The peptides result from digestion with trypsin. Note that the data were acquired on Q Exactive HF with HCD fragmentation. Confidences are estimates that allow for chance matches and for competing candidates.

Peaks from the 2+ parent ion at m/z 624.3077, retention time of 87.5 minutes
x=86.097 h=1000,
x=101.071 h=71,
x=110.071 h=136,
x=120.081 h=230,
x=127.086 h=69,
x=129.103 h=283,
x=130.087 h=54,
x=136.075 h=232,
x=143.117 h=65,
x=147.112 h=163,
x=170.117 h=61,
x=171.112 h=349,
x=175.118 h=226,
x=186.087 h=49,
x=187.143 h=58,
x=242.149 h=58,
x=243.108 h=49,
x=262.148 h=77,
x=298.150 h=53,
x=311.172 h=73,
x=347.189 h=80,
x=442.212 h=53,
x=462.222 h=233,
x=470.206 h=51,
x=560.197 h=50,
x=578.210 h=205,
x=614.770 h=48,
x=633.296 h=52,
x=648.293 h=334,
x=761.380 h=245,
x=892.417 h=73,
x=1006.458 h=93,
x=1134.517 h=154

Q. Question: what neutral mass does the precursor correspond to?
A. (m/z − 1.00728) × 2 = 1246.601 Da.

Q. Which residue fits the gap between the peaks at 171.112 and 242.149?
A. The match is alanine (A): gap 71.037, residue mass 71.037.

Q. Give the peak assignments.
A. y1 +K = 147.112, y3 +AE = 347.189, y4 +D = 462.222, y5 +W = 648.293, y6 +I = 761.380, y7 +M = 892.417, y8 +N = 1006.458, y10 +GA = 1134.517, b2 +IG = 171.112, b3 +A = 242.149, y1-H2O = 129.103, y1-NH3 = 130.087, b5-NH3 = 470.206, a2 = 143.117, internal AN = 186.087, internal GAN = 243.108, imm(L/I) = 86.097

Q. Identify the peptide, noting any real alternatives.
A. IGANMIWDAEK [0.99]